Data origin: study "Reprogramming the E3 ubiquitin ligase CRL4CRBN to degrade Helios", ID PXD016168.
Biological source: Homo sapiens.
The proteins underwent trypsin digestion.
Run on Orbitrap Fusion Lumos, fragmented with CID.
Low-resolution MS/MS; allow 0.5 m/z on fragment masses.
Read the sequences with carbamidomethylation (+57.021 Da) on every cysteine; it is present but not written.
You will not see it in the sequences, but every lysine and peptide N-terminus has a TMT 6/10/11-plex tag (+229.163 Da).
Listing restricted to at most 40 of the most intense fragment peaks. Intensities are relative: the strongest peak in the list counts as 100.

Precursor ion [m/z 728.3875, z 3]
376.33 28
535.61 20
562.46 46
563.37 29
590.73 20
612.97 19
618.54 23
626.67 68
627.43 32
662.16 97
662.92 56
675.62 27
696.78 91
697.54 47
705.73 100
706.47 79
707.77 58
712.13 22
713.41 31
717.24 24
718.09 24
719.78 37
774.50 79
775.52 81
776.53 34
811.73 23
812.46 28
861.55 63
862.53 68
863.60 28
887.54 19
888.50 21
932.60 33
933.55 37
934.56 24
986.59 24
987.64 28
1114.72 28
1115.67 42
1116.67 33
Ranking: {"GTQEELVQHASPDWK": 0.99}
Modifications: only the fixed ones; Molecular formula: C91[13C]8H153N23[15N]2O30; Calculated mass: 2182.1424 Da; Mass error: -0.8 ppm; Protein: Zinc finger protein 438 (ZNF438, Q7Z4V0); Protein positions: 688-702; Taxon: Homo sapiens; Observed mass: 2182.141 Da
Assignments: 705.73 is y(10)++ or b(11)++, 662.16 is b(10)++, 774.50 is y(4) or b(5), 626.67 is b(9)++, 861.55 is y(5), 562.46 is y(2), 932.60 is y(6), 1114.72 is b(8), 376.33 is y(1), 986.59 is b(7), 811.73 is b(13)++, 535.61 is y(7)++, 887.54 is b(6)